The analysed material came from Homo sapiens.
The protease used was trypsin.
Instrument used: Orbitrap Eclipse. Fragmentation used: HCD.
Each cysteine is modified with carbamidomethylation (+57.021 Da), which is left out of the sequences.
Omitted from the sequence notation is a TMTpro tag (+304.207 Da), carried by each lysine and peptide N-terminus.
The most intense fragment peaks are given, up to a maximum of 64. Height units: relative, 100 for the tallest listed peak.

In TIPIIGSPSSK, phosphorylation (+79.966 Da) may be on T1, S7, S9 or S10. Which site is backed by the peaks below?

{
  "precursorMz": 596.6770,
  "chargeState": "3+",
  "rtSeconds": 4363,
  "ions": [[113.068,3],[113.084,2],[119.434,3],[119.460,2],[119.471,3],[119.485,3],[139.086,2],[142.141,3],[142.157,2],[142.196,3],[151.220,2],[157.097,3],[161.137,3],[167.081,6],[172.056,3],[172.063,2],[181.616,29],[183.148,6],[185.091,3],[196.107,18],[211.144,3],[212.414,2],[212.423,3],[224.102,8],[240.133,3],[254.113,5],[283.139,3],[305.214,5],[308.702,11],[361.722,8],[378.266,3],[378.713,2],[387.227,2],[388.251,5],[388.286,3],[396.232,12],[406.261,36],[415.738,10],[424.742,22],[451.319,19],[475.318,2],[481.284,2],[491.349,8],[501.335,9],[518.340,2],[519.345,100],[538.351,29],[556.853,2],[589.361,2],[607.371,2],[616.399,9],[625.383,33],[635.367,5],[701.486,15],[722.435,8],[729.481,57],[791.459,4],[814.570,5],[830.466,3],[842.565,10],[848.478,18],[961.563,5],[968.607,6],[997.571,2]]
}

When tested against y4^2+ at 361.722, y3 at 625.383 and y4 at 722.435, the placement at S7 holds and the placement at S9 does not. It is S7, and not S10, that fits y2 at 538.351, y3 at 625.383 and y4 at 722.435. The assignment to S7 agrees with b1 at 406.261, b2 at 519.345 and b4 at 729.481, while the assignment to T1 does not. The modification resides on S7; written in full, TIPIIGS(ph)PSSK.

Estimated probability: 99%
Ions assigned: y1 +K at 451.319, y2 +S at 538.351, y3 +S at 625.383, y4 +P at 722.435, y4^2+ at 361.722, b1 +T at 406.261, b2 +I at 519.345, b3 +P at 616.399, b4 +I at 729.481, b5 +I at 842.565, y3-18 at 607.371, y5-98 at 791.459, y5-98^2+ at 396.232, y6-98 at 848.478, y6-98^2+ at 424.742, y7-98 at 961.563, y7-98^2+ at 481.284, b2-18 at 501.335, b7-98 at 968.607, a1 at 378.266, a2 at 491.349, a4 at 701.486, a5 at 814.570, PS-28 internal at 157.097, PS-18 internal at 167.081, IP-28 internal at 183.148, PS internal at 185.091, IP internal at 211.144, cleaved tag at 305.214